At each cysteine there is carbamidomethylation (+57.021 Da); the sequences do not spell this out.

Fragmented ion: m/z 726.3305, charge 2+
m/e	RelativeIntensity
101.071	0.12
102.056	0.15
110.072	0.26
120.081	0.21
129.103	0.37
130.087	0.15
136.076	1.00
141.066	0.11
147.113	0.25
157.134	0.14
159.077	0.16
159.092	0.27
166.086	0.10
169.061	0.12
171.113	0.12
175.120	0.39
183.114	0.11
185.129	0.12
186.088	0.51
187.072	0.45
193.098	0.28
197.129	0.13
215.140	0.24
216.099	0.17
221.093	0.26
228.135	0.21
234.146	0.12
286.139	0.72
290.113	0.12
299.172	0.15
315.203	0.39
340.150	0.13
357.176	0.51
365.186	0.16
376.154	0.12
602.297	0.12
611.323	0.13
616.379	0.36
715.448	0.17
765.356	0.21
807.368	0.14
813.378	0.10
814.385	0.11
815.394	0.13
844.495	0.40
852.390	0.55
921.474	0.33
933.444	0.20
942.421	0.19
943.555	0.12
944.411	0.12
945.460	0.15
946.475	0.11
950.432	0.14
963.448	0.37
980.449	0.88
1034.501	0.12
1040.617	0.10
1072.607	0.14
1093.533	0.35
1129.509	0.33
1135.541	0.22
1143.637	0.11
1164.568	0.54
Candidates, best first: {"ANMTTYEYIMSK": 0.99}
Modified residues: none
Formula: C63H98N14O21S2
Calculated mass: 1450.6472 Da
Error: -0.5 ppm
Cleavages seen: 7 of 11
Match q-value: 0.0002
Protein: Palmitoyltransferase (Tb11.02.4090, Q385E7)
Residues: 544-555
Measured neutral mass: 1450.646 Da
Order not shown by the fragments: A1-N2, Y6-I9
Fragment ions:
| m/z | ion |
|---|---|
| 147.113 | y(1) |
| 234.146 | y(2) |
| 365.186 | y(3) |
| 933.444 | y(7) |
| 1034.501 | y(8) |
| 1135.541 | y(9) |
| 186.088 | b(2) |
| 129.103 | y(1)-18 |
| 130.087 | y(1)-17 |
| 169.061 | b(2)-17 |
| 102.056 | imm E |
| 136.076 | imm Y |

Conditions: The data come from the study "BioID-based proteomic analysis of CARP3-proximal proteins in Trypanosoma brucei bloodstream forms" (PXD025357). The sample was taken from Trypanosoma brucei. Sample conditions: material: cells; time: bloodstream form. Digest: trypsin. Instrument used: Q Exactive. Peaks come from MaxQuant's processed lists, in which most multiply charged fragments are given as 1+.